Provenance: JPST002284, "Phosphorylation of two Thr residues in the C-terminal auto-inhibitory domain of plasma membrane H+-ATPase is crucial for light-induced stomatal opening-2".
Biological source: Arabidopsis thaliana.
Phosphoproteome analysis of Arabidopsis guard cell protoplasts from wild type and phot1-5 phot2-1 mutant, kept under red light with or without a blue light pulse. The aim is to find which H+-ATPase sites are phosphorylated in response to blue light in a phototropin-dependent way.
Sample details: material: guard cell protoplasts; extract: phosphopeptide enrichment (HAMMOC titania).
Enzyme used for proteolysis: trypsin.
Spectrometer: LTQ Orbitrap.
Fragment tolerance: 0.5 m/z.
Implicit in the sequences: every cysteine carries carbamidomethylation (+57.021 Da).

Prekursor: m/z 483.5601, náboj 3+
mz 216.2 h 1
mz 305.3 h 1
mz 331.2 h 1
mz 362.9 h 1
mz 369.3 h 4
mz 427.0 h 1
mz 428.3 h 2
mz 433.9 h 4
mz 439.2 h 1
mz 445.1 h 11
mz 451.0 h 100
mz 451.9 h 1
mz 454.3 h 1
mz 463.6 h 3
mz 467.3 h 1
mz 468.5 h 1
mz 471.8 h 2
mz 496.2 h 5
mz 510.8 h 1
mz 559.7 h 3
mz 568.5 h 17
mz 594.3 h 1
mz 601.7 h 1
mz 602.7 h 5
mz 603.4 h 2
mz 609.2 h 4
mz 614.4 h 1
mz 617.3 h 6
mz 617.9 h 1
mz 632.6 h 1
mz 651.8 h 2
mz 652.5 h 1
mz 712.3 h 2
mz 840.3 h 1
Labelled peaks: 496.2 y4 | 609.2 y5 +I | 369.3 y6^2+ +K | 559.7 y9^2+ +S[Phospho]VD | 617.3 y10^2+ +D | 568.5 y10-H3PO4^2+ | 471.8 b9-H3PO4^2+ | 602.7 b11-H3PO4^2+ | 451.0 prec-H3PO4^3+
Peptide: SKDS[Phospho]VDKISFDK
How sure: 0.99
Next best: nothing close
PTMs: phosphorylation on S4
Molecular formula: C59H98N15O25P
Theoretical neutral mass: 1447.6596 Da
Stretches of unproven order: S1-K2, S4-D6, S9-K12